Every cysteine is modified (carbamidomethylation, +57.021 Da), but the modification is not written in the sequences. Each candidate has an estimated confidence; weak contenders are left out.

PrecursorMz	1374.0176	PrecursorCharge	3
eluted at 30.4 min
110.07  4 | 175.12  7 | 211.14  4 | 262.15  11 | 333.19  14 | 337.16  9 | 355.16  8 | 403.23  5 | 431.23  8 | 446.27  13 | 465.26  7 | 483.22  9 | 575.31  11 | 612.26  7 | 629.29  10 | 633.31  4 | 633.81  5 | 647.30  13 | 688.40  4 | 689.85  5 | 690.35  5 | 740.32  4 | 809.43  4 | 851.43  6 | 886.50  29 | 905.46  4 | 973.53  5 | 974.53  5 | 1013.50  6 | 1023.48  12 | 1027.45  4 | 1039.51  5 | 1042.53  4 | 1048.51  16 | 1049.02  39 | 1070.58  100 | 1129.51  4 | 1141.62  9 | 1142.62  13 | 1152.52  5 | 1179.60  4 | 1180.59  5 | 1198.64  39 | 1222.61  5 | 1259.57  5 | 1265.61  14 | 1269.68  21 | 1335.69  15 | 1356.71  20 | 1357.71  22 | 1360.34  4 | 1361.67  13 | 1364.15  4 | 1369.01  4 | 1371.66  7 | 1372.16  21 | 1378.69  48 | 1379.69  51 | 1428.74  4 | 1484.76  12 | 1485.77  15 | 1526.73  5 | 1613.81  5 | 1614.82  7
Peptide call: [Carbamyl]-GVHKEGSLGDELLPLGYSEPEQQEGASAGAPSPTLELASR
ID confidence: very high, 99%
Monoisotopic mass: 4119.0033 Da | Mass error: +6.7 ppm | Share of listed intensity explained: 82% | Source protein: BTB/POZ domain-containing protein KCTD12 (KCTD12, Q96CX2) | Location: 145-184 | Species: Homo sapiens
Assignments: Imm-H = 110.07; y1 = 175.12; int LP = 211.14; y2 = 262.15; y3 = 333.19; b3 = 337.16; int PEQ = 355.16; int PLGY = 431.23; y4 = 446.27; b4 = 465.26; int PEQQ = 483.22; y5 = 575.31; int PEQQE = 612.26; b12^2 = 633.31; b12^2 isotope = 633.81; int PLGYSE = 647.30; y6 = 688.40; b13^2 = 689.85; b13^2 isotope = 690.35; b8 = 851.43; y8 = 886.50; y9 = 973.53; y9 isotope = 974.53; b10 = 1023.48; y21-18^2 = 1039.51; y21^2 = 1048.51; y10 = 1070.58; y11 = 1141.62; y11 isotope = 1142.62; b11 = 1152.52; y12 = 1198.64; b12 = 1265.61; y13 = 1269.68; y14 = 1356.71; y14 isotope = 1357.71; b13-17 = 1361.67; y27^2 = 1371.66; y27^2 isotope = 1372.16; b13 = 1378.69; b13 isotope = 1379.69; y16 = 1484.76; y16 isotope = 1485.77; y17 = 1613.81; y17 isotope = 1614.82

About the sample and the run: Sample: Homo sapiens. The enzyme used for digestion was trypsin. Frag. method: HCD.